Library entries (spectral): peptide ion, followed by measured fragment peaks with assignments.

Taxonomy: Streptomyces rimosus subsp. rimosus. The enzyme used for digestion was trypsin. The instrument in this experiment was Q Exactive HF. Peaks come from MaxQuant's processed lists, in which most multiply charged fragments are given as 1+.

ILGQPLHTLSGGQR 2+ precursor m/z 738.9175
1363.742 : 65 (y13)
1250.663 : 150 (y12)
1214.480 : 84
1175.624 : 90 (y11-18)
1075.572 : 86
1065.582 : 999 (y10)
1053.447 : 73
983.412 : 63
968.522 : 70 (y9)
962.490 : 153
961.492 : 64
945.461 : 55
922.499 : 89
855.443 : 302 (y8)
837.434 : 68 (y8-18)
834.430 : 144
833.423 : 64
820.384 : 51
763.395 : 255
762.393 : 149
730.369 : 58
729.856 : 50
721.427 : 87
718.386 : 194 (y7)
617.334 : 80 (y6)
504.251 : 55 (y5)
402.162 : 52
384.151 : 61
301.224 : 66
301.188 : 69
299.172 : 47 (LGQ internal)
235.144 : 92
227.176 : 204 (b2)
199.181 : 202 (a2)
191.090 : 66
187.072 : 49
186.088 : 50 (GQ internal)
175.119 : 144 (y1)
136.076 : 112
110.072 : 103 (H immonium)
Confidence in the match: 99%

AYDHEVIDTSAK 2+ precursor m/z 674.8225
1348.635 : 999 (parent)
1330.628 : 171
1313.601 : 58
1277.599 : 161 (y11)
1184.514 : 54 (b11-18)
1114.537 : 491 (y10)
1096.527 : 101 (y10-18)
999.512 : 725 (y9)
943.416 : 269 (b8)
862.453 : 455 (y8)
844.446 : 70 (y8-18)
828.388 : 192 (b7)
733.410 : 392 (y7)
715.305 : 411 (b6)
709.317 : 53
687.311 : 60 (a6)
634.342 : 238 (y6)
616.237 : 433 (b5)
611.315 : 78
594.289 : 109
588.242 : 110 (a5)
521.259 : 209 (y5)
487.194 : 197 (b4)
481.204 : 70 (DHEV internal)
459.199 : 192 (a4)
406.230 : 533 (y4)
382.136 : 127 (DHE internal)
305.182 : 187 (y3)
279.098 : 57 (YD internal)
267.109 : 102 (HE internal)
253.093 : 176 (DH internal)
235.108 : 107 (b2)
225.098 : 117 (DH-28 internal)
218.150 : 288 (y2)
207.113 : 352 (a2)
147.113 : 436 (y1)
136.076 : 239 (Y immonium)
130.087 : 257 (y1-17)
129.103 : 372 (y1-18)
110.072 : 386 (H immonium)
Confidence in the match: 99%